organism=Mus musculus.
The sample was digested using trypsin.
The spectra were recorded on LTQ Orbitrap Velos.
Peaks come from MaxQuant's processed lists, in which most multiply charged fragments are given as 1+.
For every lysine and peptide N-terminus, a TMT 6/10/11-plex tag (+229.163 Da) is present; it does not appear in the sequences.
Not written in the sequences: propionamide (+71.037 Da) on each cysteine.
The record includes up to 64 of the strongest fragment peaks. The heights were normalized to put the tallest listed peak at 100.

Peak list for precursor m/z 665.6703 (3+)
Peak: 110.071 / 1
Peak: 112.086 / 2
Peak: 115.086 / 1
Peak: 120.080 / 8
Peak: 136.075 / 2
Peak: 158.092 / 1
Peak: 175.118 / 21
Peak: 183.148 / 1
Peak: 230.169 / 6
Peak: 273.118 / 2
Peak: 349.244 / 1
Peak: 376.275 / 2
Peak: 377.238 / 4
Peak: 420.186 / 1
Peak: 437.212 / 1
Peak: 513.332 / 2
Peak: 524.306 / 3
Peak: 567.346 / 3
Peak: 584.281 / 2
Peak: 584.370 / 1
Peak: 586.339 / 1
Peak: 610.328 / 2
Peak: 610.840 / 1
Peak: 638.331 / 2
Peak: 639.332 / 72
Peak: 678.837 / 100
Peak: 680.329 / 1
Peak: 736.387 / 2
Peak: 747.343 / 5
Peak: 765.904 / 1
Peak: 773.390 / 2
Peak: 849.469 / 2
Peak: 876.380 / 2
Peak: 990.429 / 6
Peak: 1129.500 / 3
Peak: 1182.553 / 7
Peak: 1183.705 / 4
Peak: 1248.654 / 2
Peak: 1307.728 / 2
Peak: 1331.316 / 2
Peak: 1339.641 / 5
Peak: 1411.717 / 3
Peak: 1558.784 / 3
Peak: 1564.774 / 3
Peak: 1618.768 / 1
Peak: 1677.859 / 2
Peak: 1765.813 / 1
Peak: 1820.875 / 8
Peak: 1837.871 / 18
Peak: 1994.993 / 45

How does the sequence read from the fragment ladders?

The uncharged mass of the precursor at m/z 665.6703 (3+) is 1993.989 Da.

Series: y; read from: C-terminus; start: water plus a proton (19.018):
y1 175.118: +156.100 = R
y3 437.212: +262.094 = a gap that fits D + F, or M + M (order open)
y4 584.281: +147.069 = F
y5 747.343: +163.062 = Y
y6 876.380: +129.037 = E
y7 990.429: +114.049 = N
y? 1618.768: +628.339 = unidentified residues
Subtract the last y ion from the whole peptide (MH+): 376.23 = F with the terminal +229.16

Stepping through the b ions from the N-terminus, beginning from a proton (1.007):
b1 377.238: +376.231 = F with the terminal +229.16
b2 524.306: +147.068 = F
b3 639.332: +115.026 = D
b4 736.387: +97.055 = P
b5 849.469: +113.082 = L/I
b? 1248.654: +399.185 = unidentified residues
b? 1411.717: +163.063 = Y
b? 1558.784: +147.067 = F
b? 1820.875: +262.091 = a gap that fits D + F, or M + M (order open)
Gap between the last b ion and the whole peptide (MH+, less water): 156.11 = R

Joining the ladders at b 849.469 and y 990.429: 156.11 = R

What the steps support is FFDPLRNEYF(262.091 Da)R; they leave the rest open. L is written for L/I.

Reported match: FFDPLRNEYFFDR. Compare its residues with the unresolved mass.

The gap of 262.091 is FD, calculated 262.095.
Calculated mass 1993.989 Da; observed 1993.989 Da.

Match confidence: 0.99
Ion assignments: 175.118: y1, 437.212: y3, 584.281: y4, 747.343: y5, 876.380: y6, 990.429: y7, 678.837: y10^2+, 1618.768: y12, 377.238: b1, 524.306: b2, 639.332: b3, 736.387: b4, 849.469: b5, 1248.654: b8, 1411.717: b9, 1558.784: b10, 1820.875: b12, 158.092: y1-NH3, 273.118: y2-NH3, 420.186: y3-NH3, 1129.500: y8-NH3, 1339.641: y10-NH3, 349.244: a1, 1994.993: precursor, 610.328: internal PLRNE, 773.390: internal PLRNEY, 112.086: immonium R-NH3, 120.080: immonium F, 136.075: immonium Y, 230.169: tag ion